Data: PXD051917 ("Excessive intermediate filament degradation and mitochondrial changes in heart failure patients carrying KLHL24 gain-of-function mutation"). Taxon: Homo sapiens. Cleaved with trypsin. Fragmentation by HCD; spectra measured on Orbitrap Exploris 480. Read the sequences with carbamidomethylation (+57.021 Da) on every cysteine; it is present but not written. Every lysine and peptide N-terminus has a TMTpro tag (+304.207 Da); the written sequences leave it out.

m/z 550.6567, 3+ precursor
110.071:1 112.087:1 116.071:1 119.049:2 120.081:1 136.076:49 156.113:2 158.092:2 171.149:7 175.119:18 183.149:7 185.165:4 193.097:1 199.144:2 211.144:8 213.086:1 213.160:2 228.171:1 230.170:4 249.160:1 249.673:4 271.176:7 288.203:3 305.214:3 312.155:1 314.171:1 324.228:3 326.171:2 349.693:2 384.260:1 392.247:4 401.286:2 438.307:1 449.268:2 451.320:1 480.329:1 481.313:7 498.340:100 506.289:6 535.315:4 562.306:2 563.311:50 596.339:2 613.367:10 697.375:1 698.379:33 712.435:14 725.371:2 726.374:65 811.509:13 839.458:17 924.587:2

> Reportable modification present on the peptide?
The answer is no.

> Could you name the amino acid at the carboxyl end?
Arginine [R].

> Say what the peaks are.
immonium R-NH3 at 112.087 | immonium Y at 136.076 | y1-NH3 at 158.092 | int. VV-CO at 171.149 | y1 at 175.119 | int. PI-CO at 183.149 | int. IV-CO at 185.165 | int. VV at 199.144 | int. PI at 211.144 | int. DP at 213.086 | int. IV at 213.160 | y4^2 at 249.673 | y2-NH3 at 271.176 | y2 at 288.203 | tag ion at 305.214 | int. VDP at 312.155 | int. VVD at 314.171 | int. PIL at 324.228 | int. DPI at 326.171 | y3-NH3 at 384.260 | b1 at 392.247 | y3 at 401.286 | b2 at 449.268 | y4-H2O at 480.329 | y4-NH3 at 481.313 | y4 at 498.340 | b3 at 506.289 | a4 at 535.315 | b4 at 563.311 | y5-NH3 at 596.339 | y5 at 613.367 | a5 at 698.379 | y6 at 712.435 | b5 at 726.374 | y7 at 811.509 | b6 at 839.458 | y8 at 924.587

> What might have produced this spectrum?
SGGGYIVVDPILR
Confidence: 0.99

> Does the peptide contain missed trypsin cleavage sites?
Count: 0.

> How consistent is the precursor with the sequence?
Calculation gives m/z 550.6564, hence an error of +0.6 ppm.

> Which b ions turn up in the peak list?
b1, b2, b3, b4, b5 and b6.

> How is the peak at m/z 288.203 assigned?
m/z 288.203 is identified as y2, representing the last 2 residues (LR), charge 1+.